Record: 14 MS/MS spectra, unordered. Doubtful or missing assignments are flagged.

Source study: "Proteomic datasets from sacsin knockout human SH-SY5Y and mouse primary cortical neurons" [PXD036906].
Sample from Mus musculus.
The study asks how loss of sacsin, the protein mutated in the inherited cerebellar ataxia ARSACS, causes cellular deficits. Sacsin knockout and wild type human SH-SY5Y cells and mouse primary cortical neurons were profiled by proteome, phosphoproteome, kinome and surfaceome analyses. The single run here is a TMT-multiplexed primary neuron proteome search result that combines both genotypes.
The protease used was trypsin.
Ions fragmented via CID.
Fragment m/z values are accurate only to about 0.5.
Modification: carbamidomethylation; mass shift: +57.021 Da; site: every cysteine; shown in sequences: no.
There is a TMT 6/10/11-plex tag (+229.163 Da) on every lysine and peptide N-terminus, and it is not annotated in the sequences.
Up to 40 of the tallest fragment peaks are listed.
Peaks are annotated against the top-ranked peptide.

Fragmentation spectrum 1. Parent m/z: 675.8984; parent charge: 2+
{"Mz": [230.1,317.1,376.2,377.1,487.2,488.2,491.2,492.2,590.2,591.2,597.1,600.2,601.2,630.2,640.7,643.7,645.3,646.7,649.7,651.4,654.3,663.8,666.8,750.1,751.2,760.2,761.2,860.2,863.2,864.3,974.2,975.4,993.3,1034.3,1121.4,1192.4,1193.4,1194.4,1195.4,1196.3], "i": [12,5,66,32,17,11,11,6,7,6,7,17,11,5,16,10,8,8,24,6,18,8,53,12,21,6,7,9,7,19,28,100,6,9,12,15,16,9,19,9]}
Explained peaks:
y1 +K	376.2
y2 +D	491.2
y3 +V	590.2
y4 +C	750.1
y5 +L	863.2
b1 +S	317.1
b3 +GL	487.2
b4 +L	600.2
b5 +C	760.2
b7 +VD	974.2
Best match: SGLLCVDK with an M+1 precursor
Posterior probability: 0.99

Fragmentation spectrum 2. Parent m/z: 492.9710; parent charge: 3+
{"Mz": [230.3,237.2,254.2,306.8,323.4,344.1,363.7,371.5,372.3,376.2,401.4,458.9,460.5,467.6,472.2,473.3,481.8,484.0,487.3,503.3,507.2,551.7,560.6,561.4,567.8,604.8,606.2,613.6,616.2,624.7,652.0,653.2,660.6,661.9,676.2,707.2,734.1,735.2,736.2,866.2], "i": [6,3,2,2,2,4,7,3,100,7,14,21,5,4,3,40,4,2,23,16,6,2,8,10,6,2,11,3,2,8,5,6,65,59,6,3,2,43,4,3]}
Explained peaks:
y1 +K	376.2
b2 +RS	473.3
b5(2+) +SQL	401.4
y6(2+) or b6(2+)	458.9
Best match: RSSQLDALK with an M+1 precursor
Posterior probability: 0.55
Other contenders: another sequence or form, 0.45

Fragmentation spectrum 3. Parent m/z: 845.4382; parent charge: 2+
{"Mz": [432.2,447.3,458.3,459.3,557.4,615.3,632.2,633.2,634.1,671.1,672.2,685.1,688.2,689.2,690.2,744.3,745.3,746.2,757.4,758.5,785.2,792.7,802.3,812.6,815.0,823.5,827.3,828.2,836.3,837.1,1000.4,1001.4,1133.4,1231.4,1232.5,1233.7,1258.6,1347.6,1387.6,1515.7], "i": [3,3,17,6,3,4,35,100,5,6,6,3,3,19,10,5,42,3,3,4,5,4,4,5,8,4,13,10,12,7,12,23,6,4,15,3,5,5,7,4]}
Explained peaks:
y3 +EQR	432.2
y5 +QE	689.2
y9	1133.4
y10 +V	1232.5
y11 +D	1347.6
b2 +LD	458.3
b3 +V	557.4
b5 +TV	757.4
b7 +Q[Deamidated]D	1001.4
b9 +QE	1258.6
b10 +E	1387.6
b11 +Q	1515.7
y5-NH3	672.2
prec-H2O(2+)	836.3
b2 13C	459.3
y5 13C	690.2
Best match: LDVTVQ[Deamidated]DQEEQR
Posterior probability: 0.65
Other contenders: LDVTVQDQ[Deamidated]EEQR, 0.05; another sequence or form, 0.30

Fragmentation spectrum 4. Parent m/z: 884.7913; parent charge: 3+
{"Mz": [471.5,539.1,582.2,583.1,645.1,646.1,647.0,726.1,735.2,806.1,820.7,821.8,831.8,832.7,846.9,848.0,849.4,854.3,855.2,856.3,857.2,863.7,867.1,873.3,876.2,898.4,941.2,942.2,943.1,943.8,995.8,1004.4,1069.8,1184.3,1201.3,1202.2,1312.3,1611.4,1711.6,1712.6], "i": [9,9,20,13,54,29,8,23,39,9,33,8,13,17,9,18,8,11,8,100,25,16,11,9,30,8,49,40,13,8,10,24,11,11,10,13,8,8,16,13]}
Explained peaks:
y6	645.1
y9 +PAQ	941.2
y16(2+)	806.1
b4	582.2
b10	1201.3
b13(2+) +PAV	735.2
b15(2+) +NG	820.7
b16(2+) +A	856.3
b19(2+) +PAQ	1004.4
b16-H2O(2+)	846.9
y15(2+) or b13-H2O(2+)	726.1
y6 13C	646.1
Best match: AAPLPAFSGCPAVNGAPAQPNTGTR with an M+1 precursor
Posterior probability: 0.80
Other contenders: AAPLPAFSGCPAVN[Deamidated]GAPAQPNTGTR, 0.05

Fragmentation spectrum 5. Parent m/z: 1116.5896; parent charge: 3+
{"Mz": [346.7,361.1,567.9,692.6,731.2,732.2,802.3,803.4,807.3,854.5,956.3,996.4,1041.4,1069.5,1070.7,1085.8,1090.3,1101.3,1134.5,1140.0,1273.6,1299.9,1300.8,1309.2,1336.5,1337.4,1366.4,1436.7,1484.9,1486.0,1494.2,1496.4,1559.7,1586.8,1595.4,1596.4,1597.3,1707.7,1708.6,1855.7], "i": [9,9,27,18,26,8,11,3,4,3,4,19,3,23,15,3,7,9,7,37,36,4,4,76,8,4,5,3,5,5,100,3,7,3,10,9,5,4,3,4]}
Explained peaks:
y3(2+) +CRK	346.7
y4 +D	807.3
y7 +TLL	1134.5
y7(2+)	567.9
y9 +SD	1336.5
y13	1707.7
y13(2+)	854.5
y19(2+)	1140.0
y22(2+) +PGI	1273.6
y23(2+) +A	1309.2
y24(2+) +D	1366.4
y27(2+) +PGT	1494.2
y27(3+)	996.4
b1 +M	361.1
b5	731.2
b6 +A	802.3
b8 +PG	956.3
b9 +I	1069.5
y27-H2O(2+)	1484.9
b5 13C	732.2
b6 13C	803.4
y9 13C	1337.4
y13 13C	1708.6
Best match: MPGTDAPGIPAALAFGSQVSDTLLDCRK with an M+1 precursor
Posterior probability: 0.90

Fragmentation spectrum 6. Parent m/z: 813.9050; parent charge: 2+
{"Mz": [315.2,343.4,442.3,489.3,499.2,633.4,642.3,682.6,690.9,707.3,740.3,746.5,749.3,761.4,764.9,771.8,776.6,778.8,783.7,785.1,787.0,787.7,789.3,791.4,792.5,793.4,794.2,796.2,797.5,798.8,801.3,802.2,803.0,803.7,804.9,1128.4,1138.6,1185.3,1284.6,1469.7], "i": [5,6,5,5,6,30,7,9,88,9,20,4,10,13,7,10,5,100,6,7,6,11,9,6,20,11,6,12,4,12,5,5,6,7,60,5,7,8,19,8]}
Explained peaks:
y4	499.2
y11	1185.3
y12 +V	1284.6
b1 +I	343.4
b2 +V	442.3
b9	1128.4
b6-H2O	797.5
a1	315.2
prec-H2O(2+)	804.9
Best match: IVSAQSLAEDDVE plus a sodium ion in place of a proton (+21.982 Da), site not determined
Posterior probability: 0.40
Other contenders: another sequence or form, 0.60

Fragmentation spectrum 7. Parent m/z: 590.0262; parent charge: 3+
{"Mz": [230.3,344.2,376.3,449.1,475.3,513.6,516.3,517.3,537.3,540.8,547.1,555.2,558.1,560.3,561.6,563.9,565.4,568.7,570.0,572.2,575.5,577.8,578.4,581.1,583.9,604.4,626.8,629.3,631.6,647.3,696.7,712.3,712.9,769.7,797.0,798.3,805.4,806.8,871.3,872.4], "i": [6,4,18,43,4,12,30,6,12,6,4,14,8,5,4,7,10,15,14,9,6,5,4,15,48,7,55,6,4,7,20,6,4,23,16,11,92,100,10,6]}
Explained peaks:
y1 +K	376.3
y3(2+) +YK	449.1
y4(2+) +E	513.6
y6(2+) +IL	626.8
y8(2+) +GD	712.3
b1 +N	344.2
b3 +GD	516.3
b4 +I	629.3
b6 +LE	871.3
b8(2+) +YK	696.7
prec-H2O(3+)	583.9
b3 13C	517.3
b6 13C	872.4
Best match: NGDILEYKK with an M+1 precursor
Posterior probability: 0.99

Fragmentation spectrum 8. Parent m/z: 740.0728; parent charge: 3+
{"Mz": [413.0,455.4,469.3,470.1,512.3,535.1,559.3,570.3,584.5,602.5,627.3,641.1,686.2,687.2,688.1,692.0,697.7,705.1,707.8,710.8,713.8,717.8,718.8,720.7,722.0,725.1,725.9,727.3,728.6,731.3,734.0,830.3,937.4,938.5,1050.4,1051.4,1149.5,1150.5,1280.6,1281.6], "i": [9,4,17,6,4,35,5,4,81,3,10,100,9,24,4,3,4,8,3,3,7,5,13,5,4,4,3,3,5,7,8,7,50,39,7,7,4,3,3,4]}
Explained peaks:
y3 +HTR	413.0
y4 +V	512.3
y5 +D	627.3
b3 +TID	559.3
b8(2+)	535.1
b9(2+) +V	584.5
b12(2+) +LPG	717.8
y9(2+) or b7(2+)	469.3
y12(2+) or b10(2+)	641.1
y9 or b7	937.4
prec-H2O(3+)	734.0
Best match: TIDAHGLMVLPGGVDVHTR with an M+1 precursor
Posterior probability: 0.99

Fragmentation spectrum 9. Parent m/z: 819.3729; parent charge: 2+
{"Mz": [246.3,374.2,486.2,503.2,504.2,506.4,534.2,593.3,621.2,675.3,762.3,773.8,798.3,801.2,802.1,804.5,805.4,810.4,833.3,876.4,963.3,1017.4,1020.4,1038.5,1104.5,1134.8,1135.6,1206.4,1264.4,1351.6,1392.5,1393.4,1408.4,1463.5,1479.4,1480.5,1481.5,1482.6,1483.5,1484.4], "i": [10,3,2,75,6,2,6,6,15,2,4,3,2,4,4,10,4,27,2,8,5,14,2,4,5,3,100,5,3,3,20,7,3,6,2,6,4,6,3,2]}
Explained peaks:
y2 +AR	246.3
y5 +AGE	503.2
y7 +GD	675.3
y8 +S	762.3
y9 +A	833.3
y11 +PS	1017.4
y12 +S	1104.5
y13 +C	1264.4
y14 +S	1351.6
b2 +GS	374.2
b3 +C	534.2
b4 +S	621.2
b7 +PSA	876.4
b8 +S	963.3
b9 +G	1020.4
b10 +D	1135.6
b11 +A	1206.4
b13 +GE	1392.5
b14 +A	1463.5
y5-NH3	486.2
a4	593.3
prec-H2O(2+)	810.4
y5 13C	504.2
b13 13C	1393.4
Best match: GSCSPSASGDAGEAR
Posterior probability: 0.99

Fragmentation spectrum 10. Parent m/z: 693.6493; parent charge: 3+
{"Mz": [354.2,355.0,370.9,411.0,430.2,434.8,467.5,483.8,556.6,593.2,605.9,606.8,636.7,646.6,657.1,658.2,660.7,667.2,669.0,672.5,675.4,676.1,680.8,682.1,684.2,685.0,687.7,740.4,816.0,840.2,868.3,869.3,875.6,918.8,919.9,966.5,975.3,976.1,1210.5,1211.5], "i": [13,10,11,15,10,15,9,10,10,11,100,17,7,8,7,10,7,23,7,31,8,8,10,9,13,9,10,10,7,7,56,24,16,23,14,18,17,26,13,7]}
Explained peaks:
y4	430.2
y8	966.5
y8(2+)	483.8
y10 +PF	1210.5
y10(2+)	605.9
b3 +FTD	593.2
b4 +F	740.4
b4(2+)	370.9
b5 +Q	868.3
b5(2+)	434.8
b7(2+) +PF	556.6
b8(2+) +C	636.7
b12(2+)	875.6
y11-H2O(2+)	660.7
b11-H2O(2+)	816.0
prec-H2O(3+)	687.7
b5 13C	869.3
y10 13C	1211.5
Best match: FTDFQPFCCSETGPR with an M+1 precursor
Posterior probability: 0.90

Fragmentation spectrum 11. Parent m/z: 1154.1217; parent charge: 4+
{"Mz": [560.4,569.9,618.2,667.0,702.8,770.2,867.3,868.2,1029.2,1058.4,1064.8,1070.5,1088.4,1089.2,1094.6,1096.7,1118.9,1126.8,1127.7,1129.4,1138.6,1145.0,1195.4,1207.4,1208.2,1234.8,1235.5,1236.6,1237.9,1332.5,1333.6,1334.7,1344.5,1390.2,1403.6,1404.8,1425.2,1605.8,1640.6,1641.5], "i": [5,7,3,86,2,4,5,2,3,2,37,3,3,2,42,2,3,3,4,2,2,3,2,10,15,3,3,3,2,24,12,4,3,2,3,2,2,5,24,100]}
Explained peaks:
y9	1138.6
y9(2+)	569.9
y10 +P	1235.5
y10(2+)	618.2
y11 +P	1332.5
y11(2+)	667.0
y12 +A	1403.6
y27(3+)	1058.4
y29(3+) +ME	1145.0
b17(2+)	1207.4
b22(2+)	1425.2
b27(2+)	1640.6
y10 13C	1236.6
y11 13C	1333.6
y12 13C	1404.8
Best match: QAFTPSSTMMEVFLQEKPPAVATSTAAPPPPSSPLPSK with an M+1 precursor
Posterior probability: 0.80
Other contenders: another sequence or form, 0.20

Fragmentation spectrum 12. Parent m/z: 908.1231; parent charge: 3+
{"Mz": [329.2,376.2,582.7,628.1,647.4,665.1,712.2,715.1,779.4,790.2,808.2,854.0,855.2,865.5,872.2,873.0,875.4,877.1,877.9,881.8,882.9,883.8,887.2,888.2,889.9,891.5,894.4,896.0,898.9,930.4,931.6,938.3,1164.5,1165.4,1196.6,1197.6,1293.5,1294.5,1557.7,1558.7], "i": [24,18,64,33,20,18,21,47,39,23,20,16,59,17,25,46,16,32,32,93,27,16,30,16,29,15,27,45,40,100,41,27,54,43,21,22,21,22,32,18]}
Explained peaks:
y3 +PGR	329.2
y7	712.2
y9 +PE	938.3
y11 +PE	1164.5
y11(2+)	582.7
y12 +E	1293.5
y12(2+)	647.4
b7	930.4
b12(2+)	665.1
b13(2+) +V	715.1
b14 +E	1557.7
b14(2+)	779.4
y11 13C	1165.4
b14 13C	1558.7
Best match: DVSQGTLPSSGAVEPEPEPQGTPGR with an M+1 precursor
Posterior probability: 0.90

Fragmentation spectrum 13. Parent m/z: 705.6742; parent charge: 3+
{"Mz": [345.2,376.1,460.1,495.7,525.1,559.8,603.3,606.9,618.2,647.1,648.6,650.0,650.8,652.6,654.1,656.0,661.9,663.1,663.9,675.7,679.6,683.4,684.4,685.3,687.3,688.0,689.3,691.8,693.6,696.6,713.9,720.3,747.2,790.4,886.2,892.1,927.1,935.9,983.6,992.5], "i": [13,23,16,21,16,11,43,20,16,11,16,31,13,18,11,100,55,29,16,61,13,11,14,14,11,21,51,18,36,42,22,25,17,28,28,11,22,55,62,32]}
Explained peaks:
y7	747.2
b5	790.4
b8(2+) +EAQ	559.8
b9(2+) +S	603.3
b11(2+) +YA	720.3
b15(2+)	935.9
b16(2+) +L	992.5
b10-H2O(2+)	675.7
b16-H2O(2+)	983.6
Best match: AVDFQEAQSYADDNSLL
Posterior probability: 0.60
Other contenders: another sequence or form, 0.40

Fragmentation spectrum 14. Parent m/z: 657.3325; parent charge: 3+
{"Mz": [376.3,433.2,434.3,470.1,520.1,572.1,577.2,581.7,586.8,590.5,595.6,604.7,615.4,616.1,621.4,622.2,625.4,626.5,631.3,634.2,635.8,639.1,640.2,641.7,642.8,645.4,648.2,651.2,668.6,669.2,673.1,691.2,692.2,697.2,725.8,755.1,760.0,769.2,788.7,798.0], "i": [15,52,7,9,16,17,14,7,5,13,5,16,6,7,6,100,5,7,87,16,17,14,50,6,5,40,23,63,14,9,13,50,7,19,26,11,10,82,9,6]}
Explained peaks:
y1 +K	376.3
y2 +G	433.2
y3 +S	520.1
y4 +G	577.2
y5 +G	634.2
y6 +G	691.2
b11(2+)	590.5
b12(2+) +V	640.2
b13(2+) +G	668.6
b14(2+) +G	697.2
b15(2+) +G	725.8
b16(2+) +S	769.2
b11-H2O(2+)	581.7
b12-H2O(2+)	631.3
b17-H2O(2+)	788.7
prec-H2O(3+)	651.2
y2 13C	434.3
y6 13C	692.2
Best match: TNSTGGSSGN[Deamidated]SVGGGSGK
Posterior probability: 0.80
Other contenders: another sequence or form, 0.20